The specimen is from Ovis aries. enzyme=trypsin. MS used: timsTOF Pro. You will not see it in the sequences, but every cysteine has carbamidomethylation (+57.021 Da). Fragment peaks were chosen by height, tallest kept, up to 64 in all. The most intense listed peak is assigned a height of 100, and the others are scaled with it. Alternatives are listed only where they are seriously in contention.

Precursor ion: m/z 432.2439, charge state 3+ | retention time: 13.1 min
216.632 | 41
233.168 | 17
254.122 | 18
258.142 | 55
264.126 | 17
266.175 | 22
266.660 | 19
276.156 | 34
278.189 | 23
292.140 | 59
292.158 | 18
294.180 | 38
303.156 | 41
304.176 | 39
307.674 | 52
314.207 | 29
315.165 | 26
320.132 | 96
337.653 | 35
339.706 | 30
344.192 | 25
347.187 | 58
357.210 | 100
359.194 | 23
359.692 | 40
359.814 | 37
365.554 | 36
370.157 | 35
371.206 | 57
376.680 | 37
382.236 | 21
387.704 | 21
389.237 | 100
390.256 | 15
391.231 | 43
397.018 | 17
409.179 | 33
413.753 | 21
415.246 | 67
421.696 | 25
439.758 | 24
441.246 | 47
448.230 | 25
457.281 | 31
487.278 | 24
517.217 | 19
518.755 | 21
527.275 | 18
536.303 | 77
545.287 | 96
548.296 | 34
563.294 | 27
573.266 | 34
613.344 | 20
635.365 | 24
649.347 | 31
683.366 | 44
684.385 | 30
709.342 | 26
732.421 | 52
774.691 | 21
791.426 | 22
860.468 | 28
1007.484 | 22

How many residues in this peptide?
It has 11 residues.

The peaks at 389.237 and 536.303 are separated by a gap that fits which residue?
The residue matching the gap of 147.066 is phenylalanine (F), residue mass 147.068.

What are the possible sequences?
* EAHKPPVFLEK | 99%

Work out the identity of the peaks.
y2-H2O = 258.142, y2 = 276.156, internal-PPV = 294.180, b3-H2O = 320.132, internal-PVF = 344.192, b7-H2O++ = 371.206, y3 = 389.237, y7++ = 415.246, internal-PPVF = 441.246, b4-H2O = 448.230, internal-PVFL = 457.281, y4 = 536.303, b5-H2O = 545.287, b5 = 563.294, y5 = 635.365, y6 = 732.421

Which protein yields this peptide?
Palladin, cytoskeletal associated protein (PALLD, A0AC11BS77), residues 1012 to 1022 (other genes whose proteins hold it: 1).

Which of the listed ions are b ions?
b5.

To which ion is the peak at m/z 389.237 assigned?
Identity of m/z 389.237: y3 - the last 3 residues (LEK), charge 1+.